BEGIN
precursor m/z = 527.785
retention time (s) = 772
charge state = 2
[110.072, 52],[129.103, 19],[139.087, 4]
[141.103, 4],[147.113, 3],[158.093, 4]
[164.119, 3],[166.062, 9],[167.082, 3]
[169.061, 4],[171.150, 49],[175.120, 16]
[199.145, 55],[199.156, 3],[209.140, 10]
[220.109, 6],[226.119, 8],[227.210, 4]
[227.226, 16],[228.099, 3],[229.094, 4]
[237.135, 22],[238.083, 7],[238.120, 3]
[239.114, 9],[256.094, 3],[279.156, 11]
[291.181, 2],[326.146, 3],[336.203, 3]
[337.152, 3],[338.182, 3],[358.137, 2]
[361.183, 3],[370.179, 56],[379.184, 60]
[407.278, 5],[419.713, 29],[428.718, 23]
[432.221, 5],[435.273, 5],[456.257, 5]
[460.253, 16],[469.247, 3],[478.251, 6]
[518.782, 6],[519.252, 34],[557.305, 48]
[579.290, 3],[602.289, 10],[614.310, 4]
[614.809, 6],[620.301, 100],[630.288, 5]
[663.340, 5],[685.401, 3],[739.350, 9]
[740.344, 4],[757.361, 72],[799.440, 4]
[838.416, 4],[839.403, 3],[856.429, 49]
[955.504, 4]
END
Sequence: VVVHTSAGER
Estimated probability: 99%
Monoisotopic mass: 1053.5567 Da
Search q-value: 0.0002
From protein: 1,4-alpha-glucan branching enzyme (gbe1b, A0AB32T5K7)
Peak annotations: 110.072 = H immonium, 158.093 = y1-NH3, 171.150 = a2, 175.120 = y1, 199.145 = b2, 209.140 = internal VH-CO, 237.135 = internal VH, 239.114 = internal HT, 326.146 = internal HTS, 336.203 = internal VVH, 338.182 = internal VHT, 361.183 = y3, 370.179 = y7-H2O++, 379.184 = y7++, 407.278 = a4, 419.713 = y8-H2O++, 428.718 = y8++, 432.221 = y4, 435.273 = b4, 469.247 = y9-H2O++, 478.251 = y9++, 518.782 = prec-H2O++, 519.252 = y5, 602.289 = y6-H2O, 620.301 = y6, 739.350 = y7-H2O, 757.361 = y7, 838.416 = y8-H2O, 839.403 = y8-NH3, 856.429 = y8, 955.504 = y9

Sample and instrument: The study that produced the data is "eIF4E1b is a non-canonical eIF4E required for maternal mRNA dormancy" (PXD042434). In terms of species, the sample is from Danio rerio. Digestion enzyme: trypsin. Precursor fragmentation: HCD.